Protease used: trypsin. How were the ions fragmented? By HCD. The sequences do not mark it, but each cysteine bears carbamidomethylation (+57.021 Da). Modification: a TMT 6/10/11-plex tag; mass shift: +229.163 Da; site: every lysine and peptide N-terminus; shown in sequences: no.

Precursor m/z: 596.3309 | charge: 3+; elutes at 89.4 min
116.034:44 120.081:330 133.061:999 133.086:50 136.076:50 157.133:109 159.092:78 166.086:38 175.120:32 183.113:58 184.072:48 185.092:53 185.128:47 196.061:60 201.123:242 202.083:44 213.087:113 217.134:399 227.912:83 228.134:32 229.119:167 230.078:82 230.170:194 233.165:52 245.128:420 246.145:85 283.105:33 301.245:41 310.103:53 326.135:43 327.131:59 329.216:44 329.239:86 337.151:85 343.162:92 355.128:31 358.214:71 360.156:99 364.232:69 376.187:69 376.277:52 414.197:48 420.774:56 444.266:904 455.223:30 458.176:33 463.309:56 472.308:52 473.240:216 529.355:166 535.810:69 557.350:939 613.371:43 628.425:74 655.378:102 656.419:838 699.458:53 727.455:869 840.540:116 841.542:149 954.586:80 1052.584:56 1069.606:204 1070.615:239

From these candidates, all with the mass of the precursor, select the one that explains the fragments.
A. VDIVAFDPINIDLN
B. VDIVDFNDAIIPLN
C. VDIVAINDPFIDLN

Selected: C, VDIVAINDPFIDLN.

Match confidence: 99%
Fragment matches: y1-NH3 = 116.03; immonium F = 120.08; y1 = 133.06; internal AI-CO = 157.13; internal DP-CO = 185.09; internal AI = 185.13; internal ND-CO = 202.08; internal DP = 213.09; internal PF-CO = 217.13; y2-H2O = 228.13; y2-NH3 = 229.12; internal ND = 230.08; intact tag = 230.17; internal PF = 245.13; y2 = 246.15; a1 = 301.25; internal NDP = 327.13; b1 = 329.24; y3-H2O = 343.16; internal PFI = 358.21; internal DPF = 360.16; internal FID = 376.19; internal AIND = 414.20; b2 = 444.27; internal DPFI = 473.24; a3 = 529.36; b3 = 557.35; a4 = 628.43; b4 = 656.42; a5 = 699.46; b5 = 727.46; b6 = 840.54; b7 = 954.59; b8-NH3 = 1052.58; b8 = 1069.61; b8 isotope = 1070.62